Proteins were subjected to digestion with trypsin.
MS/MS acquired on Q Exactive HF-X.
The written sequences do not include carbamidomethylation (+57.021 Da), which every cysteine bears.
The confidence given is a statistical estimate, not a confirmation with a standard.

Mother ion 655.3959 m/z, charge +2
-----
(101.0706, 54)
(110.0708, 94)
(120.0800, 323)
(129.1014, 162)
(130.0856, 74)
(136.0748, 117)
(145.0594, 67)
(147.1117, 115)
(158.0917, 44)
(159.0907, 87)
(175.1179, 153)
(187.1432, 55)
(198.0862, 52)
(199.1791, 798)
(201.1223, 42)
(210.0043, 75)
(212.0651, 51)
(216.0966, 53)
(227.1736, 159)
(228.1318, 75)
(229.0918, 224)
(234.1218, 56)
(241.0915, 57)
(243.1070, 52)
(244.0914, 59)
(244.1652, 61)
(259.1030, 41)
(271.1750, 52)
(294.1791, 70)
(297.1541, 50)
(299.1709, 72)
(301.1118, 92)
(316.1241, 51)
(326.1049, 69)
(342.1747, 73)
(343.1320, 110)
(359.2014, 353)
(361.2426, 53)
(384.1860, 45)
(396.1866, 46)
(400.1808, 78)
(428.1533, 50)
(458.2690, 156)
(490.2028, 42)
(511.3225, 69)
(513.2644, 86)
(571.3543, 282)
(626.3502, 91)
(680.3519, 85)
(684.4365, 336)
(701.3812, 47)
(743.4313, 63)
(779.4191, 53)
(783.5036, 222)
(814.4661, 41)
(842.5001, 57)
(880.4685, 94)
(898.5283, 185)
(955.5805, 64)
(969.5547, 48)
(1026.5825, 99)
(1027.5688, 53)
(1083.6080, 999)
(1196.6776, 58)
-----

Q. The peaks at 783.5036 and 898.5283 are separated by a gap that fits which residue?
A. The gap comes to 115.0247. The residue that fits is aspartate (D), residue mass 115.0269.

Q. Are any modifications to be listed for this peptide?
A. No, nothing to report.

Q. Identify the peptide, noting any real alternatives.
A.
- IIGGADVILVPSR, firm

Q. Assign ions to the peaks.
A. 158.0917 -> y1-NH3; 175.1179 -> y1; 199.1791 -> a2; 227.1736 -> b2; 228.1318 -> internal-IGG; 244.0914 -> internal-GAD; 299.1709 -> internal-IGGA; 301.1118 -> internal-GGAD; 342.1747 -> y3-NH3; 359.2014 -> y3; 458.2690 -> y4; 571.3543 -> y5; 626.3502 -> b7; 684.4365 -> y6; 783.5036 -> y7; 898.5283 -> y8; 1026.5825 -> y10; 1083.6080 -> y11

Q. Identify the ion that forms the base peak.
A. The annotation at m/z 1083.6080 is y11, which stands for the last 11 residues (GGADVILVPSR), charge 1+.

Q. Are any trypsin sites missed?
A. No, none.

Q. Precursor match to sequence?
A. The error is +0.5 ppm relative to the theoretical m/z of 655.3955.